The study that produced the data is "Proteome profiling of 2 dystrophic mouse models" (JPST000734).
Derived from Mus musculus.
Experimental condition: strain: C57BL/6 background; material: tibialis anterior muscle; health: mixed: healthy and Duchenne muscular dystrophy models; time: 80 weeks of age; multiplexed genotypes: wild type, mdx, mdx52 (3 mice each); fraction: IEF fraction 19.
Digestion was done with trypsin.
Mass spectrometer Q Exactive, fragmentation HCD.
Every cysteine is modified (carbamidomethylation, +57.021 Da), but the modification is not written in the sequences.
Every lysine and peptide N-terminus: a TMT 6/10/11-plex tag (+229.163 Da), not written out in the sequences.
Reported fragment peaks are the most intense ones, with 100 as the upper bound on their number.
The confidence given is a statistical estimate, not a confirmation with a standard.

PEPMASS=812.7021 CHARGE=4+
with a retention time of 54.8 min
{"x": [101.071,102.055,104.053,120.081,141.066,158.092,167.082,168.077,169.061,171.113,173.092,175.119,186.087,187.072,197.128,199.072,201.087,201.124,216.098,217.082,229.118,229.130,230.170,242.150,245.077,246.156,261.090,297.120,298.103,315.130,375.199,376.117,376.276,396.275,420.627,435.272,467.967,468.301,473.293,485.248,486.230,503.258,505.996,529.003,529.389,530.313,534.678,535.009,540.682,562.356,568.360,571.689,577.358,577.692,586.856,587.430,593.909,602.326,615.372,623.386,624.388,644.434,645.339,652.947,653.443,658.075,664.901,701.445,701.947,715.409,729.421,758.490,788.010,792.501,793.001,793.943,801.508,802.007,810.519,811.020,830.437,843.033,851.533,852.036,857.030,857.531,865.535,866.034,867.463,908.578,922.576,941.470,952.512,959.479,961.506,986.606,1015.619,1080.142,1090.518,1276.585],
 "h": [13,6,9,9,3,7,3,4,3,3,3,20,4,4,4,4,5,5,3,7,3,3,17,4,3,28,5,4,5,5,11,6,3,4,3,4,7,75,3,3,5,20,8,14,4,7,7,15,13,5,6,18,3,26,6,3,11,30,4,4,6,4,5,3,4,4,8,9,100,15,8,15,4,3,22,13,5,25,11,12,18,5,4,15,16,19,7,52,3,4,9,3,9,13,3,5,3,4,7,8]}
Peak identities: {"y(1) +R": 175.119, "y(2) +A": 246.156, "y(3) +E": 375.199, "y(4) +Q": 503.258, "y(5) +V": 602.326, "y(6) +I": 715.409, "y(7) +D": 830.437, "y(8) +E": 959.479, "y(9) +M": 1090.518, "y(11) +GE": 1276.585, "b(1) +K": 587.430, "b(3)++ +KL": 529.389, "b(4)++ +E": 593.909, "b(4)+++": 396.275, "b(5)++ +T": 644.434, "b(6)++ +D": 701.947, "b(6)+++": 468.301, "b(7)++ +I": 758.490, "b(7)+++": 505.996, "b(8)++ +S": 802.007, "b(8)+++": 535.009, "b(9)++ +Q": 866.034, "b(9)+++": 577.692, "b(10)++ +I": 922.576, "b(11)++ +Q": 986.606, "b(11)+++": 658.075, "y(1)-NH3": 158.092, "y(2)-NH3": 229.130, "y(4)-H2O": 485.248, "y(4)-NH3": 486.230, "y(8)-H2O": 941.470, "b(8)-H2O++": 793.001, "b(9)-H2O++": 857.030, "GE-H2O internal": 169.061, "EA-CO internal": 173.092, "QG internal": 186.087, "GE internal": 187.072, "TD-H2O internal": 199.072, "EA internal": 201.087, "IS internal": 201.124, "SQ internal": 216.098, "TD internal": 217.082, "DI internal": 229.118, "QI internal": 242.150, "ED internal": 245.077, "EM internal": 261.090, "QGE-H2O internal": 297.120, "QGE internal": 315.130, "MED internal": 376.117, "imm. Q": 101.071, "imm. E": 102.055, "imm. M": 104.053, "tag ion": 230.170, "b(9)-H2O++ isotope": 857.531}
Likeliest peptide: KKLETDISQIQGEMEDIVQEAR
Confidence: 0.99
Next best: none
PTMs: only the fixed ones; Explained intensity: 72%; Bond coverage: 19 of 21; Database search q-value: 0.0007